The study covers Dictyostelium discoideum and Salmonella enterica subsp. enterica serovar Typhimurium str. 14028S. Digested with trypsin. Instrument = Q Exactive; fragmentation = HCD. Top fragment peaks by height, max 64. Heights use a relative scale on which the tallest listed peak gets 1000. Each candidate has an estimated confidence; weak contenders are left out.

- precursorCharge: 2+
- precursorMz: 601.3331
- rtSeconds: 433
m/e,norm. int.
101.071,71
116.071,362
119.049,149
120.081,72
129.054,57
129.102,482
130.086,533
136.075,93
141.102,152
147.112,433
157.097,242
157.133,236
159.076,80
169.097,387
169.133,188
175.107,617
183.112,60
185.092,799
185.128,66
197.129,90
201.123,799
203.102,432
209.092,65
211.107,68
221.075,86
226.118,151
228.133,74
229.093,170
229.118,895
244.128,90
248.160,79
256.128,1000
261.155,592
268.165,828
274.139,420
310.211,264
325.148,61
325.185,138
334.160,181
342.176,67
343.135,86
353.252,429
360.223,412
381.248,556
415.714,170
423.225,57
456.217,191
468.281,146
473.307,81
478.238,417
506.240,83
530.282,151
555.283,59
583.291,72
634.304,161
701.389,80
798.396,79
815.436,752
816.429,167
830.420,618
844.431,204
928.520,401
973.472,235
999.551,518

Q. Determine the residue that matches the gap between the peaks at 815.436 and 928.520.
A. That is a gap of 113.084, so it matches leucine or isoleucine (L/I) (residue mass 113.084).

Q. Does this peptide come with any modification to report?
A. No, none to report.

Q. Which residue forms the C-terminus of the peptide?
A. It is lysine (K).

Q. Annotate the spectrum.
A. 129.10 -> y1-H2O, 130.09 -> y1-NH3, 147.11 -> y1, 157.13 -> internal AI-CO, 175.11 -> a2, 185.09 -> b2-H2O, 185.13 -> internal AI, 203.10 -> b2, 228.13 -> internal IN, 229.09 -> internal NN, 244.13 -> y2-NH3, 256.13 -> b3-H2O, 261.16 -> y2, 274.14 -> b3, 342.18 -> internal INN, 343.14 -> internal NNN, 360.22 -> y3, 456.22 -> internal INNN, 473.31 -> y4, 701.39 -> y6, 815.44 -> y7, 928.52 -> y8, 999.55 -> y9

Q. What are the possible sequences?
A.
1. TTAINNNIVNK (confidence 0.99)

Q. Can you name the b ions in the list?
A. b2 and b3.